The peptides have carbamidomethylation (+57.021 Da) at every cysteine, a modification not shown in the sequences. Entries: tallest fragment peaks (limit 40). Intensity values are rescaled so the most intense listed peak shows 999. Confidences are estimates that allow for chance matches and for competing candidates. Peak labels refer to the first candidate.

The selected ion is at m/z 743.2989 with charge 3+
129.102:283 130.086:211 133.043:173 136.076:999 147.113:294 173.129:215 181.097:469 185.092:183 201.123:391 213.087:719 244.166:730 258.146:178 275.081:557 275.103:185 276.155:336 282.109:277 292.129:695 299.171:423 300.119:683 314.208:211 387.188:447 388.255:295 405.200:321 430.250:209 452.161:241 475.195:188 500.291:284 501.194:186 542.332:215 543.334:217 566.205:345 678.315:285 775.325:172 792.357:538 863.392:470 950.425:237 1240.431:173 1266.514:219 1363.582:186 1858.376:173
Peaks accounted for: y1+ +K at 147.11, y2+ +E at 276.16, y3+ +E at 405.20, y5+ +CI at 678.32, y6+ +N at 792.36, y7+ +A at 863.39, y8+ +S at 950.43, y11+ +DSN at 1266.51, y12+ +P at 1363.58, b2+ +YQ at 292.13, b3+ +C at 452.16, b4+ +N at 566.21, y1-H2O+ at 129.10, y1-NH3+ at 130.09, y2-H2O+ at 258.15, y3-H2O+ at 387.19, y6-NH3+ at 775.33, b2-NH3+ at 275.10, SP internal at 185.09, PD internal at 213.09, CN internal at 275.08, PDS-H2O internal at 282.11, PDS internal at 300.12, PDSNS internal at 501.19, immonium C(cam) at 133.04, immonium Y at 136.08
Proposed peptides:
1. YQCNPDSPDSNSANCIEEK [0.99]
Modifications: only the fixed ones; Elemental formula: C88H134N26O38S2; Monoisotopic mass: 2226.8794 Da; Share of listed intensity explained: 69%; Cleavages seen: 12 of 18; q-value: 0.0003; Stretches of unproven order: Y1-Q2, P5-S7, D9-N11, C15-I16

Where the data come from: Enzyme: trypsin. The instrument was Q Exactive.